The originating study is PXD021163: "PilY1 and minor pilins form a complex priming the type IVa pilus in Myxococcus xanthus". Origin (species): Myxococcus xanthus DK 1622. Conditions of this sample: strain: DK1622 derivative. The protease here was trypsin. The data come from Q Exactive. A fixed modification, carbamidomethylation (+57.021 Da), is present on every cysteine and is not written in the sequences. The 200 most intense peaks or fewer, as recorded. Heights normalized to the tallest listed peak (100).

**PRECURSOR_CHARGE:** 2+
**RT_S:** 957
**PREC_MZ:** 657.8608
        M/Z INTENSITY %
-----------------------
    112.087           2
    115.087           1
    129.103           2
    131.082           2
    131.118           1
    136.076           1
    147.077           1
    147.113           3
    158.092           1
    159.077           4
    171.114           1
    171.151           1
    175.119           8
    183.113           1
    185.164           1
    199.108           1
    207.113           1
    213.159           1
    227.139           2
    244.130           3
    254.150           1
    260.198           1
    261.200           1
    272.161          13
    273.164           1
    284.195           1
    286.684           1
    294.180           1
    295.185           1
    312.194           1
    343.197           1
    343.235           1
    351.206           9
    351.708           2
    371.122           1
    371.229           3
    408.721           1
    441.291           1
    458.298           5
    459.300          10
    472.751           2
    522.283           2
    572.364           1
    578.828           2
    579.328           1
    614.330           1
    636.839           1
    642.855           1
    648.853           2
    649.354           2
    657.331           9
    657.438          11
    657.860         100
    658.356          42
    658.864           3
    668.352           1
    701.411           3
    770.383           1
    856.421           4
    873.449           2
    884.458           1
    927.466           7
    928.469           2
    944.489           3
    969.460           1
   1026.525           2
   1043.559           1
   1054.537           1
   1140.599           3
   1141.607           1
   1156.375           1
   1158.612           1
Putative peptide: SALVAGDEQLRR (high, 99%)
Calculated monoisotopic mass: 1313.7052 Da
Error: +1.4 ppm
Cleavages seen: 8 of 11
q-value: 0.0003
From protein: Efflux transporter, HAE1 family, outer membrane efflux protein (MXAN_5030, Q1D2D8)
Position in protein: 232-243
Protein's organism: Myxococcus xanthus
Measured neutral mass: 1313.707 Da
Residues the ladder does not order: S1-A2, Q9-R11
Fragment annotation: [(112.09, "immonium R-17"), (131.08, "a2"), (158.09, "y1-17"), (159.08, "b2"), (171.11, "internal VA"), (175.12, "y1"), (185.16, "internal LV-28"), (213.16, "internal LV"), (254.15, "b3-18"), (272.16, "b3"), (273.16, "b3 M+1"), (284.20, "internal ALV"), (343.24, "a4"), (371.23, "b4"), (408.72, "y6(2+)"), (472.75, "y8(2+)"), (522.28, "y9(2+)"), (572.36, "y4"), (578.83, "y10(2+)"), (579.33, "y10(2+) M+1"), (648.85, "parent-18(2+)"), (649.35, "parent-17(2+)"), (657.86, "parent(2+)"), (658.36, "parent(2+) M+1"), (701.41, "y5"), (856.42, "y7-17"), (873.45, "y7"), (927.47, "y8-17"), (928.47, "y8-17 M+1"), (944.49, "y8"), (1026.53, "y9-17"), (1043.56, "y9"), (1140.60, "b11"), (1141.61, "b11 M+1")]